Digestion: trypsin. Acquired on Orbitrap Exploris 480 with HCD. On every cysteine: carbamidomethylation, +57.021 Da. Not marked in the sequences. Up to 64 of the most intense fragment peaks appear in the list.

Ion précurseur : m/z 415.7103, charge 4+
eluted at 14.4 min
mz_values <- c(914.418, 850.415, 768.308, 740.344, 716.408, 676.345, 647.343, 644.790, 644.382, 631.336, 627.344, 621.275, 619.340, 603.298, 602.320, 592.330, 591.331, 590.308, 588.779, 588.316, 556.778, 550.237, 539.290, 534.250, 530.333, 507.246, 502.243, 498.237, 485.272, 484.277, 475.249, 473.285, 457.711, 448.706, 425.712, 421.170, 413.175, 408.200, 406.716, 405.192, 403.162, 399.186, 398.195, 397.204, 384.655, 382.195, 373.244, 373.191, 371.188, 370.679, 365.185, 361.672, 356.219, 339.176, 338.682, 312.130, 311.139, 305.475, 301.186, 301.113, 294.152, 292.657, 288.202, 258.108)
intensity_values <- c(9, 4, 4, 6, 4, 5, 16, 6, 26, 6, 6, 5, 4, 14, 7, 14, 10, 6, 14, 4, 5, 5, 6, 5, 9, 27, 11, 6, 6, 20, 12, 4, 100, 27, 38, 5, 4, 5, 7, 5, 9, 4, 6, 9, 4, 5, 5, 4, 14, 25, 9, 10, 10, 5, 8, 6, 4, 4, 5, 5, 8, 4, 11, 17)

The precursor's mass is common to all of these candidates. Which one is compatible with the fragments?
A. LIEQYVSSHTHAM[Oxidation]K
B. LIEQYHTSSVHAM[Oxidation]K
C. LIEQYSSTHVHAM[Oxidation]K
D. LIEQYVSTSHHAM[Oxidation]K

LIEQYVSSHTHAM[Oxidation]K, candidate A.

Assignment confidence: secure
Ions assigned:
ion	m/z
y_8++	457.711
y_8-CH4SO++	425.712
y_8-H2O++	448.706
y_9++	507.246
y_6++	370.679
b_4	484.277
internal EQ	258.108
b_5	647.343
y_5	603.298
y_10++	588.779
y_9-CH4SO++	475.249
y_4	502.243
b_3	356.219
y_6-H2O++	361.672
internal EQY-H2O	403.162
y_3	365.185
y_8	914.418
y_6-CH4SO++	338.682
y_2	294.152
y_6	740.344
internal SSH	312.130
y_9-H2O++	498.237
internal EQY	421.170
y_3-CH4SO	301.186
y_7-H2O++	405.192
y_10-CH4SO++	556.778
y_8-CH4SO	850.415
y_8+++	305.475
internal SSHT	413.175